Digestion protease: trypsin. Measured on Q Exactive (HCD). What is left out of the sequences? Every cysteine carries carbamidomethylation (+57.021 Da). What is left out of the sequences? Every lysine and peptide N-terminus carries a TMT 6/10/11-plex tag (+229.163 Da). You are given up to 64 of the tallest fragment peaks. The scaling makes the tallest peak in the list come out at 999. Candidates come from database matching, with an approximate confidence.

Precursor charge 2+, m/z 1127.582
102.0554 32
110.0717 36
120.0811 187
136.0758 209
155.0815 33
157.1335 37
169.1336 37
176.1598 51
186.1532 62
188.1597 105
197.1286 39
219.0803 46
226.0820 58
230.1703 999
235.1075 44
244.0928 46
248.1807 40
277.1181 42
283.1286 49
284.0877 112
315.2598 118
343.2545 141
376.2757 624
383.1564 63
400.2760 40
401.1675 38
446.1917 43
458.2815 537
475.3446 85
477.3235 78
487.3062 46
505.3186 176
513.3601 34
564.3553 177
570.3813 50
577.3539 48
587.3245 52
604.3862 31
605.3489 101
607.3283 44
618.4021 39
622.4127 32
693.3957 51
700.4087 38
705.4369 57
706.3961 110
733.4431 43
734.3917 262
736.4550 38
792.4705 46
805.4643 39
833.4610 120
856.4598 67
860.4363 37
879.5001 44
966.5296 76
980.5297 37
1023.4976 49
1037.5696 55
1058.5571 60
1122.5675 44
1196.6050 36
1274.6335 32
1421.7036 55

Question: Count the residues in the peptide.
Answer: Residues: 15.

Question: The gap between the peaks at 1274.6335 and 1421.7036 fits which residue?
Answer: Spacing 147.0701 -> phenylalanine (F), residue mass 147.0684.

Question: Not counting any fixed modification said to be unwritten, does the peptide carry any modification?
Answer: Yes, it bears deamidation on N2.

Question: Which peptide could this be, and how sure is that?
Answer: IN[+0.9840]FEVFTDTTYESTK (0.99)

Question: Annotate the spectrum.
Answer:
- imm(E), 102.0554
- imm(F), 120.0811
- imm(Y), 136.0758
- cleaved tag, 230.1703
- int FE, 277.1181
- a1, 315.2598
- b1, 343.2545
- y1, 376.2757
- b2, 458.2815
- y2, 477.3235
- y3, 564.3553
- a3, 577.3539
- b3, 605.3489
- y4, 693.3957
- a4, 706.3961
- b4, 734.3917
- a5, 805.4643
- b5, 833.4610
- y5, 856.4598
- b6, 980.5297
- y7, 1058.5571
- b8, 1196.6050
- y9, 1274.6335
- y10, 1421.7036

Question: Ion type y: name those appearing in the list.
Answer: y1, y2, y3, y4, y5, y7, y9 and y10.

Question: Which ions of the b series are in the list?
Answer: b1, b2, b3, b4, b5, b6 and b8.